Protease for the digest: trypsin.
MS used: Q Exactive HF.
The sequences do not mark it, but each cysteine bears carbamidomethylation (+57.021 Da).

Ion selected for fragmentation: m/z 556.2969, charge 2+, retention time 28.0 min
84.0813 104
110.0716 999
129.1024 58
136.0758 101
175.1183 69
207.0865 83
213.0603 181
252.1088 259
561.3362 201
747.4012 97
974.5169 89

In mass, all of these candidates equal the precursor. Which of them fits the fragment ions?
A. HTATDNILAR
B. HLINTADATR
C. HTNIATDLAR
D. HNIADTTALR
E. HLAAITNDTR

Option D, HNIADTTALR. The counts of b and y ions that match are 2 for A, 2 for B, 2 for C, 5 for D and 2 for E.

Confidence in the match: 99%
Ion assignments: imm. H 110.0716 | y1 175.1183 | b2 252.1088 | y5 561.3362 | y7 747.4012 | y9 974.5169